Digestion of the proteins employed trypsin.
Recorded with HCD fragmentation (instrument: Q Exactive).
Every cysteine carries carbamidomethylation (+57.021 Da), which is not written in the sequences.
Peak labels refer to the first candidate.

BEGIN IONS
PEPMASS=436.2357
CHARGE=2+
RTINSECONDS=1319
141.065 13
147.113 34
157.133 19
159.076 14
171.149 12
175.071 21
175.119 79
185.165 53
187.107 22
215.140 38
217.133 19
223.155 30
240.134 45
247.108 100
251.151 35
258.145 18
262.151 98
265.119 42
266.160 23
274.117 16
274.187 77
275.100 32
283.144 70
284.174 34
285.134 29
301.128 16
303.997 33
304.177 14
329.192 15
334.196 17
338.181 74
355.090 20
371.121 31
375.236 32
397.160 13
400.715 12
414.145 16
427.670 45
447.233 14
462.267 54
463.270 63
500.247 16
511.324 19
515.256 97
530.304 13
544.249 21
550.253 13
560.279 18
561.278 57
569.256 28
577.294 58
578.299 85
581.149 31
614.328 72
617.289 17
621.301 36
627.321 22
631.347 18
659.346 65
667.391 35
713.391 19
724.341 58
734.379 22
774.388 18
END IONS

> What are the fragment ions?
141.065: b2-H2O
159.076: b2
175.119: y1
240.134: b3-H2O
258.145: b3
329.192: y3
400.715: y8++
515.256: y5
614.328: y6
713.391: y7

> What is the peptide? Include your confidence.
1. ASVVGEGPR [very high]

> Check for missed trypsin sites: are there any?
None present.

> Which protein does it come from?
Cdc42 effector protein 1 (CDC42EP1, Q17QW1), residues 269 to 277.

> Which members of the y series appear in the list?
y1, y3, y5, y6, y7 and y8.

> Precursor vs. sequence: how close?
Expected m/z 436.2352; deviation +1.1 ppm.